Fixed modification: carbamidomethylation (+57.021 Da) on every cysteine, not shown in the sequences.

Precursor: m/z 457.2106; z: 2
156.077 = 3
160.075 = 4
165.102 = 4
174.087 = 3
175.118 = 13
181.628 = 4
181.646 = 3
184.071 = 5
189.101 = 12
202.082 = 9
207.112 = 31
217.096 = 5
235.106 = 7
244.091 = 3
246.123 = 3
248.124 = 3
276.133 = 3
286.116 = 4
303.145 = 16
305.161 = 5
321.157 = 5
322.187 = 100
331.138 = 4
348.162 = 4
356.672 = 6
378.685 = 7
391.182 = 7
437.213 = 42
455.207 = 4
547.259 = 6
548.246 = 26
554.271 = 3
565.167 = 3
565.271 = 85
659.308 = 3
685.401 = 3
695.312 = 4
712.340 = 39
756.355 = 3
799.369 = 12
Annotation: 322.19 [y2] | 565.27 [y4] | 437.21 [y3] | 712.34 [y5] | 207.11 [internal SF-CO] | 548.25 [y4-NH3] | 175.12 [y1] | 799.37 [y6] | 202.08 [b3] | 235.11 [internal SF] | 391.18 [y6-H2O 2+] | 356.67 [y5 2+] | 547.26 [y4-H2O] | 184.07 [b3-H2O] | 217.10 [internal SF-H2O] | 305.16 [y2-NH3] | 331.14 [b4-H2O] | 348.16 [y5-NH3 2+] | 695.31 [y5-NH3] | 276.13 [internal FQ] | 174.09 [a3] | 244.09 [internal QD]
Suggested sequence: GGSFQDFR
ID confidence: confident
Mods: none
Intensity explained: 83%
Protein match: Autophagy-related protein 27 (ATG27, P46989)
Taxon: Saccharomyces cerevisiae

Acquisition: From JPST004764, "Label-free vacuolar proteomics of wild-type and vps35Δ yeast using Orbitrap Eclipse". The sample material stems from Saccharomyces cerevisiae. Sample conditions: strain: BY4741; material: isolated vacuoles; genotype: vps35 deletion; time: stationary phase. Enzymatic digestion was performed using trypsin. Fragmentation by HCD; spectra measured on Orbitrap Eclipse.